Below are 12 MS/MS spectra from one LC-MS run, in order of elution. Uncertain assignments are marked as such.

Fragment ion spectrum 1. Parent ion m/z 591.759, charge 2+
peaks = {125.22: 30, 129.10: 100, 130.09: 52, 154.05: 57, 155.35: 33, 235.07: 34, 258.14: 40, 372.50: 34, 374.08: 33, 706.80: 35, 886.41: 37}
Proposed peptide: SM[Oxidation]SDC[Carbamidomethyl]LSKPAA (60%)
Fragment assignments:
y(3) 258.14
b(2) 235.07

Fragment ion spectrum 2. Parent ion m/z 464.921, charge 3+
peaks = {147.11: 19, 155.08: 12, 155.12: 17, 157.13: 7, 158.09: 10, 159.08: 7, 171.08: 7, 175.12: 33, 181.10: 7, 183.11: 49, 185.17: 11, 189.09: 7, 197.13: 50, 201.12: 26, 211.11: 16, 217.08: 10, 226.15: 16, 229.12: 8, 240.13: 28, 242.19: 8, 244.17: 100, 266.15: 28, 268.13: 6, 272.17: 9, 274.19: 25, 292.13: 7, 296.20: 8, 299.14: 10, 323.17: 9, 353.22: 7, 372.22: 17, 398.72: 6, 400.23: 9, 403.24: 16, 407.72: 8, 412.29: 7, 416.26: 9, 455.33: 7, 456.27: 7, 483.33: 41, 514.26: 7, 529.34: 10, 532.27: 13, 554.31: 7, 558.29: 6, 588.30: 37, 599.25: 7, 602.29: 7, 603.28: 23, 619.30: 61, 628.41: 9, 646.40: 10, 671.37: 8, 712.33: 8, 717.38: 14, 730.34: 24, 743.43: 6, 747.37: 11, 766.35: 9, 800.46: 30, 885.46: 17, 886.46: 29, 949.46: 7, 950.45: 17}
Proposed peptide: KLVAAYQSEEVR (99%)
Formula: C61H101N17O20; Cleavages seen: 9 of 11; Species: Cupriavidus metallidurans
Fragment assignments:
y(5) 619.30
b(5) 483.33
y(1) 175.12
y(2) 274.19
y(6)-NH3 730.34
y(3) 403.24
y(4) 532.27
y(6) 747.37
b(6) 646.40
y(1)-NH3 158.09
b(2) 242.19
y(5)-NH3 602.29
a(5) 455.33
y(4)-H2O 514.26
b(4) 412.29

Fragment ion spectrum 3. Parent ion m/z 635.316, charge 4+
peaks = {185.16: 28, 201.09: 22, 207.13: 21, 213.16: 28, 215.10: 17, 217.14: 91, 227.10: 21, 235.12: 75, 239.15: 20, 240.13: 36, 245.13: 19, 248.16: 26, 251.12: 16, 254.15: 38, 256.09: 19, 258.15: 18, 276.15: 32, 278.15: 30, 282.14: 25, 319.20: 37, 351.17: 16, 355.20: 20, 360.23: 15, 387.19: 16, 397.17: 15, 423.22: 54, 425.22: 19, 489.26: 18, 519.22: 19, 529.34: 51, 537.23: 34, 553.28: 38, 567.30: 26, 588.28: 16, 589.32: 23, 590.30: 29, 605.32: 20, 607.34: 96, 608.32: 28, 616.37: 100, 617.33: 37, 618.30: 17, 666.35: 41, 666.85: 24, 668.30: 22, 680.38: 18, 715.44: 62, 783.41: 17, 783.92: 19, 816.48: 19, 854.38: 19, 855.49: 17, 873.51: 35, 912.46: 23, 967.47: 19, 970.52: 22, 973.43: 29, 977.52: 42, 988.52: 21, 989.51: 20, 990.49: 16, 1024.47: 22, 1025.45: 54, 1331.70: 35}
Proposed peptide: KQMAEQGAEPHPEKPAELAAFMK (90%)
Formula: C111H176N30O34S2; Cleavages seen: 9 of 22; Species: Cupriavidus metallidurans
Fragment assignments:
y(9) 977.52
y(12)++ 666.35
b(2)-NH3 240.13
y(12) 1331.70
y(2) 278.15
b(9) 973.43
y(5) 567.30
b(2)-H2O 239.15
y(18)-NH3++ 967.47
y(3) 425.22
y(6) 680.38
y(9)++ 489.26
y(14)++ 783.41
b(5) 588.28
b(7)++ 387.19

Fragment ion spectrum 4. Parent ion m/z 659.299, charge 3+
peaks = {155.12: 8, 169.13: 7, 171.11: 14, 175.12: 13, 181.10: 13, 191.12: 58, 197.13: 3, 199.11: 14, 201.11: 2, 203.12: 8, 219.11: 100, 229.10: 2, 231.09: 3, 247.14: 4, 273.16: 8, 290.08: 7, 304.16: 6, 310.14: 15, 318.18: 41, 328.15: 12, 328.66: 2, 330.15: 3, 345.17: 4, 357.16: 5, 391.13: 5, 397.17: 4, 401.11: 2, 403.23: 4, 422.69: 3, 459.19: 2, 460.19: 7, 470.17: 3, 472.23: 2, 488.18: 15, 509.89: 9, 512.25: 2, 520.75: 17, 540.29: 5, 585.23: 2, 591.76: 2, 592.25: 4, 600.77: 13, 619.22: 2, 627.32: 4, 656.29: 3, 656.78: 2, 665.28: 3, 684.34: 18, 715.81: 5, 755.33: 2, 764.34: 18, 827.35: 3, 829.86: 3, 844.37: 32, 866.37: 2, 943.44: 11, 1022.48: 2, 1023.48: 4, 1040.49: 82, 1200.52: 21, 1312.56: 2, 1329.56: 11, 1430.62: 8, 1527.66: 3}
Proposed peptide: AFVMPTEC[Carbamidomethyl]PVC[Carbamidomethyl]GSHVER (99%)
Formula: C83H130N24O26S3; Cleavages seen: 15 of 16; Species: Cupriavidus metallidurans
Fragment assignments:
b(2) 219.11
y(9) 1040.49
a(2) 191.12
b(3) 318.18
y(7) 844.37
y(10) 1200.52
y(13)++ 764.34
y(6) 684.34
y(9)++ 520.75
internal PTE-H2O 310.14
internal PTEC[Carbamidomethyl] 488.18
internal PT-CO 171.11
internal PT 199.11
y(1) 175.12
y(10)++ 600.77
internal PT-H2O 181.10
internal PTE 328.15
y(8) 943.44
y(11) 1329.56
y(12) 1430.62
internal PV-CO 169.13
internal EC[Carbamidomethyl] 290.08
y(2) 304.16
internal TEC[Carbamidomethyl] 391.13
internal C[Carbamidomethyl]PV 357.16
y(4) 540.29
y(12)++ 715.81
y(9)-NH3 1023.48
y(5) 627.32
y(3) 403.23
internal FV 247.14
y(10)-NH3++ 592.25
y(7)++ 422.69
y(14)++ 829.86
y(13) 1527.66
y(11)++ 665.28
internal PV 197.13
internal MPT 330.15
y(13)-H2O++ 755.33
internal MP-CO 201.11
y(9)-H2O 1022.48
internal MPTE 459.19
internal PTEC[Carbamidomethyl]P 585.23
y(8)++ 472.23
internal MP 229.10
y(10)-H2O++ 591.76

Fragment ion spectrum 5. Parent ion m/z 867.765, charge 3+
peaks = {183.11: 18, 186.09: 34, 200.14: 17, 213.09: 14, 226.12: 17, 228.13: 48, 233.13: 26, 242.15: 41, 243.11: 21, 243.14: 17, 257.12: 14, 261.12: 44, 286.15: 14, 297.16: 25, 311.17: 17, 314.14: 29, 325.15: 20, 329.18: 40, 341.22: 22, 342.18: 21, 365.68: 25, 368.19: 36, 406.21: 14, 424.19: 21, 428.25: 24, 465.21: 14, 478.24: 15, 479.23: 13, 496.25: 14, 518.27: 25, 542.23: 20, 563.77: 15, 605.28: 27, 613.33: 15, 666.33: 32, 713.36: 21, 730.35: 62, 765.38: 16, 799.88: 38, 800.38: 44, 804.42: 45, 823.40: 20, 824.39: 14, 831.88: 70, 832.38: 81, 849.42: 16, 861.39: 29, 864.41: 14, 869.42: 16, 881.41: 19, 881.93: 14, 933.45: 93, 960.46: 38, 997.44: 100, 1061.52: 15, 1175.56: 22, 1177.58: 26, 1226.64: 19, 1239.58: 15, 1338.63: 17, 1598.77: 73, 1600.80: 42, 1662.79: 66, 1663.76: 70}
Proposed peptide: VGANASLQVVPYYNKPTQEGM[Oxidation]YR (90%)
Formula: C115H177N31O36S; Cleavages seen: 8 of 22; Species: Cupriavidus metallidurans
Fragment assignments:
y(8) 997.44
y(8)-CH4SO 933.45
y(13)++ iso1 832.38
y(13)++ 831.88
b(3) 228.13
y(13)-CH4SO++ iso1 800.38
internal SLQ 329.18
y(13)-CH4SO++ 799.88
internal PYYNK 666.33
internal GANA 314.14
internal SLQV 428.25
internal LQV 341.22
b(4) 342.18
internal GAN 243.11
internal PYY 424.19
y(4) 542.23
b(4)-NH3 325.15
y(14)++ 881.41
internal SLQ-H2O 311.17
a(3) 200.14
y(14)-CH4SO++ 849.42
b(7) 613.33
y(10) 1239.58
y(4)-CH4SO 478.24
internal ANA 257.12

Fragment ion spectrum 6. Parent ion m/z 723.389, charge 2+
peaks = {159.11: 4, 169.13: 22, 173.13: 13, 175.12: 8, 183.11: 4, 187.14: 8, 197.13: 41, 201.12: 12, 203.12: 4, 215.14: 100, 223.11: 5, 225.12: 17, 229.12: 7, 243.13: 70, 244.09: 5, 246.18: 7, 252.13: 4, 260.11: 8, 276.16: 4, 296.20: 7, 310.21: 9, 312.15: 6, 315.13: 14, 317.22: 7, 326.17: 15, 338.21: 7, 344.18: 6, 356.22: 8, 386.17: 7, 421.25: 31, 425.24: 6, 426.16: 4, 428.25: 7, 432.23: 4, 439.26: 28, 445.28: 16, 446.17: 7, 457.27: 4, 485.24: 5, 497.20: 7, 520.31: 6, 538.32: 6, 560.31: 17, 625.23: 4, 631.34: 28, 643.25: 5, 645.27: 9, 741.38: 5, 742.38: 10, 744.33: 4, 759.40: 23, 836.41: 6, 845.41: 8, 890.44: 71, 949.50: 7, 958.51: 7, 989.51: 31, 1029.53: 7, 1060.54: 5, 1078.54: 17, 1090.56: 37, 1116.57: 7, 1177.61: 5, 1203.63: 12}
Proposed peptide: ELLTVMQADQAVK (99%)
Formula: C62H108N16O21S; Cleavages seen: 10 of 12; Species: Cupriavidus metallidurans
Fragment assignments:
a(2) 215.14
y(8) 890.44
b(2) 243.13
y(10) 1090.56
y(9) 989.51
b(4)-H2O 439.26
y(6) 631.34
y(7) 759.40
b(2)-H2O 225.12
y(5) 560.31
y(4) 445.28
internal QAD 315.13
internal TV-CO 173.13
y(11) 1203.63
internal TV 201.12
y(7)-NH3 742.38
internal MQ 260.11
b(3) 356.22
y(4)-NH3 428.25
internal MQAD 446.17
internal ADQA 386.17
b(3)-H2O 338.21
y(2) 246.18
y(3) 317.22
b(5)-H2O 538.32
internal DQ 244.09
y(7)-H2O 741.38
internal TV-H2O 183.11
b(4) 457.27
Another precursor seems to contribute: ATPVELEFGQVEK, charge 2, m/z 723.88; its peaks: y(2) 276.16, y(7) 836.41, y(8) 949.50, y(9) 1078.54, y(10) 1177.61

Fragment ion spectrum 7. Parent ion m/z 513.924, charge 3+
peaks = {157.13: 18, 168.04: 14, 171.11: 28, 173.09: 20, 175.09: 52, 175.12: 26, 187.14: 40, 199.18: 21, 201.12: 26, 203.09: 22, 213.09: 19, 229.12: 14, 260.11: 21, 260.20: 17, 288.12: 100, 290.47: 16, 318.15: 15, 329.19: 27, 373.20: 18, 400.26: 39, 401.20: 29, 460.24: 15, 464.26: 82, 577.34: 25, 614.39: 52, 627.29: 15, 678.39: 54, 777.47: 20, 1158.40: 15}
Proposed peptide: AMGLETC[Carbamidomethyl]VTLGM[Oxidation]LK (90%)
Formula: C64H114N16O21S3; Cleavages seen: 6 of 13; Species: Cupriavidus metallidurans
Fragment assignments:
y(4) 464.26
y(6) 678.39
a(2) 175.09
y(6)-CH4SO 614.39
y(4)-CH4SO 400.26
internal GLET 401.20
y(5) 577.34
b(2) 203.09
b(3) 260.11
y(2) 260.20
internal LGM[Oxidation] 318.15
y(8)-H2O++ 460.24

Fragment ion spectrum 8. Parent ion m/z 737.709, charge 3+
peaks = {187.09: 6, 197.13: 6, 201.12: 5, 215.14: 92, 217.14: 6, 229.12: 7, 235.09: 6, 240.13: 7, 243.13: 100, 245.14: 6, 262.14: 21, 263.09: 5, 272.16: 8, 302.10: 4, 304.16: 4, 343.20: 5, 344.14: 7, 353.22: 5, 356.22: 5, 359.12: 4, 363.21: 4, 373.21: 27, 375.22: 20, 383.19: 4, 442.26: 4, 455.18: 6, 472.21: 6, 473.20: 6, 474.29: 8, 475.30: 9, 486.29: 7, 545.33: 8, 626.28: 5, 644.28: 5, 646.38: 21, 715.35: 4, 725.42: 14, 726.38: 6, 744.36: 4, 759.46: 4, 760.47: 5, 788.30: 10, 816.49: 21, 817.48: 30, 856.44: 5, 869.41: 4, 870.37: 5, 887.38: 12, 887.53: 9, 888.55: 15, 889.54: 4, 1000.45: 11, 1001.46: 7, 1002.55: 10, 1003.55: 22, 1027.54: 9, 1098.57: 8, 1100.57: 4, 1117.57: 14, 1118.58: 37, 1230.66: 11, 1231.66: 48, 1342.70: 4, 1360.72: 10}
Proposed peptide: MMGANPDAVLIAGSGTPAALPEK (90%)
Formula: C95H159N25O31S2; Cleavages seen: 9 of 22; Species: Cupriavidus metallidurans
Fragment assignments:
y(3) 373.21
y(7) 725.42
b(9) 887.38
b(10) 1000.45
b(8) 788.30
y(11) 1027.54
y(12) 1098.57
y(4) 486.29
a(2) 235.09
b(2) 263.09
y(7)++ 363.21
b(3)-H2O 302.10
Another precursor seems to contribute: IELDDAGITAVIDK, charge 2, m/z 736.90; its peaks: b(2) 243.13, y(2) 262.14, b(3) 356.22, y(3) 375.22, y(4) 474.29, y(5) 545.33, y(6) 646.38, y(7) 759.46, y(8) 816.49, y(10) 1002.55, y(11) 1117.57, y(12) 1230.66

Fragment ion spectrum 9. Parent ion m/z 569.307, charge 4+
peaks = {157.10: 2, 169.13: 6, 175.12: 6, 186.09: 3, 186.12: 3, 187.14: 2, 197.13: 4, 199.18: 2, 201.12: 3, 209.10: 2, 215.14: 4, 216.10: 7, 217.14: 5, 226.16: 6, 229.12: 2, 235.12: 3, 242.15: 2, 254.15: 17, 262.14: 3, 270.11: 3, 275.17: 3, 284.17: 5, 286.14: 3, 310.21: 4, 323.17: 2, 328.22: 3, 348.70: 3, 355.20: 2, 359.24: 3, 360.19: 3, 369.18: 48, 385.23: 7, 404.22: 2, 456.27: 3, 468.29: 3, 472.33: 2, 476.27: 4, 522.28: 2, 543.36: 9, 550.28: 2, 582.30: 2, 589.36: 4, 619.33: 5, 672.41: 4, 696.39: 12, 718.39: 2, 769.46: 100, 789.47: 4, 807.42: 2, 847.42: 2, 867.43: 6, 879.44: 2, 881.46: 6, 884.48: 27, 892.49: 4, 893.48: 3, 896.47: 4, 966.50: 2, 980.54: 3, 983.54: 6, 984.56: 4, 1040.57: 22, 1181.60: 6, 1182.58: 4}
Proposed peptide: TNVPHIYAIGDIVGQPMLAHK (90%)
Formula: C103H164N28O28S; Cleavages seen: 9 of 20; Species: Cupriavidus metallidurans
Fragment assignments:
y(6) 696.39
b(2) 216.10
b(11) 1181.60
y(8) 881.46
y(2) 284.17
b(8) 896.47
y(6)++ 348.70
y(4) 468.29
y(9) 980.54
y(3) 355.20
b(7)-H2O++ 404.22
b(7)-H2O 807.42
y(5)-NH3 582.30
b(6)-NH3++ 323.17
b(8)-NH3 879.44

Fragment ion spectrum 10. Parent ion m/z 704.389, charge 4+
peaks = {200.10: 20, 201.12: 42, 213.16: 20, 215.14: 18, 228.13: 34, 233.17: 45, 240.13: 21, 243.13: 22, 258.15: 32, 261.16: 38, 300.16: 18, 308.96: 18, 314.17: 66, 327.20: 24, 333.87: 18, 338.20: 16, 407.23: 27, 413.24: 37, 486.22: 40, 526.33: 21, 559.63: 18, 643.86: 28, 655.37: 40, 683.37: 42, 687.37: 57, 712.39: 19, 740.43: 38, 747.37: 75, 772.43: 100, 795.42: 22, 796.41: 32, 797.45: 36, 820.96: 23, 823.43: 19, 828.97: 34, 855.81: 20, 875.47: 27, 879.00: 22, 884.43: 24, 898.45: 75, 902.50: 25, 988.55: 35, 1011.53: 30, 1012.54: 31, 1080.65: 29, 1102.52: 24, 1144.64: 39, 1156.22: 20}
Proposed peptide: LAEVIEGADIFLGLSAAGVLKPEM[Oxidation]VQK (99%)
Formula: C127H212N30O39S; Cleavages seen: 15 of 26; Species: Cupriavidus metallidurans
Fragment assignments:
y(15)++ 772.43
b(9) 898.45
y(6) 747.37
b(3) 314.17
y(13)++ 687.37
internal IF-CO 233.17
y(6)-CH4SO 683.37
internal LS 201.12
b(6) 655.37
y(10) 1144.64
y(15)-CH4SO++ 740.43
internal IF 261.16
b(4) 413.24
y(8) 988.55
internal VQ 228.13
y(16)++ 828.97
y(2)-NH3 258.15
b(10) 1011.53
y(12)++ 643.86
y(7) 875.47
y(17)++ 902.50
internal IE 243.13
b(5) 526.33
internal AAG 200.10
internal VI 213.16
b(7) 712.39
internal IE-CO 215.14

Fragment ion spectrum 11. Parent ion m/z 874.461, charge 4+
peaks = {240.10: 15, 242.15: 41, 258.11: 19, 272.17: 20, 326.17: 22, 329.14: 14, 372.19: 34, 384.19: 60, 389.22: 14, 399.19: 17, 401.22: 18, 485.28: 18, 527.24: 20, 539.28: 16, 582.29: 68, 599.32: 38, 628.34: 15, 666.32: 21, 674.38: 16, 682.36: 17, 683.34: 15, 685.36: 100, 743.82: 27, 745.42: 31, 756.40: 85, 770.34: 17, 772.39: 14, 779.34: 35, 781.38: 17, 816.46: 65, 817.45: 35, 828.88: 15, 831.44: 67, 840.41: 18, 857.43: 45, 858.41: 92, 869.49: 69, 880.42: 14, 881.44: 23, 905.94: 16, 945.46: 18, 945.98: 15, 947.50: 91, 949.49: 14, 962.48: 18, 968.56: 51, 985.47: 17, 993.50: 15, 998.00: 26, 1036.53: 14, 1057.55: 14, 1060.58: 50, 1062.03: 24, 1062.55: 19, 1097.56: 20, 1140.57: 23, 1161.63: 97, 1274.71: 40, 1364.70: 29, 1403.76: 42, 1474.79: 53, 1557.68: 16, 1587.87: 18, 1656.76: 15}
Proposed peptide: QIFLVDTHVNVDPTAEQLAEITIMAAEELKR (90%)
Formula: C154H252N40O50S; Cleavages seen: 13 of 30; Species: Cupriavidus metallidurans
Fragment assignments:
y(10) 1161.63
y(8) 947.50
y(7) 816.46
y(13) 1474.79
y(9) 1060.58
y(12) 1403.76
b(2) 242.15
y(11) 1274.71
b(7) 817.45
b(3)-NH3 372.19
y(6) 745.42
b(12)-NH3 1364.70
b(16)-H2O++ 881.44
internal PTAEQ 527.24
y(14) 1587.87
b(12)-H2O++ 682.36
internal PTAE 399.19
y(5) 674.38
b(3) 389.22
internal NVD 329.14

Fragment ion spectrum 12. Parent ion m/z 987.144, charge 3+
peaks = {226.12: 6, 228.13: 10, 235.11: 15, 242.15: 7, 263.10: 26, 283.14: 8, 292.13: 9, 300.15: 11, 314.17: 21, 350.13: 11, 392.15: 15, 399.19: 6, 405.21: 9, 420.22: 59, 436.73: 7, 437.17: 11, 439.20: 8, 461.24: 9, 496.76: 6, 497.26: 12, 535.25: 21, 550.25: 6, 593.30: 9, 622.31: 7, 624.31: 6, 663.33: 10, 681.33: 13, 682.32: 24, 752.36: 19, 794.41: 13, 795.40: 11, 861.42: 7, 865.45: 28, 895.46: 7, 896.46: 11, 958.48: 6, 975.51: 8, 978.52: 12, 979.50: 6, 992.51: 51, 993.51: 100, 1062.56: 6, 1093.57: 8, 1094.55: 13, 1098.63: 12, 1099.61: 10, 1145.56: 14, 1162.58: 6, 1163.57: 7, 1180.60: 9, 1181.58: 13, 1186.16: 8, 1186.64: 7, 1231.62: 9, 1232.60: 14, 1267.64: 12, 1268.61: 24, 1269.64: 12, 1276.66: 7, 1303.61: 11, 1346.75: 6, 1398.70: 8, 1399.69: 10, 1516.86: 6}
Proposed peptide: AIEFYQLLSSFDFMSSTPTLFNSGTR (99%)
Formula: C135H199N31O42S; Cleavages seen: 15 of 25; Species: Cupriavidus metallidurans
Fragment assignments:
y(4) 420.22
y(9) 992.51
b(7) 865.45
b(3) 314.17
b(6) 752.36
y(7) 794.41
y(6) 681.33
y(12) 1267.64
b(8) 978.52
internal TPT 300.15
internal SFD 350.13
internal SSFD 437.17
y(13) iso1 1399.69
y(6)-H2O 663.33
y(11) 1180.60
internal YQL 405.21
b(4) 461.24
internal FYQ 439.20
y(10) 1093.57
y(13) 1398.70
y(8) 895.46
y(11)-NH3 1163.57
y(9)++ 496.76
y(11)-H2O 1162.58
b(5) 624.31

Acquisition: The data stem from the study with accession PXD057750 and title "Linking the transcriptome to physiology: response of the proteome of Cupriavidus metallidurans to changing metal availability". This one is from Cupriavidus metallidurans CH34. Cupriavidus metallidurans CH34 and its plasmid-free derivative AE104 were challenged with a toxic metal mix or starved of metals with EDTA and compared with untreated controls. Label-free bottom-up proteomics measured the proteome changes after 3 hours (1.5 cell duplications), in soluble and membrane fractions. Sample details: medium: Tris-buffered mineral salt medium with sodium gluconate. Digestion of the proteins employed trypsin. Mass spectrometer: Orbitrap Exploris 480. Fragmentation method: HCD.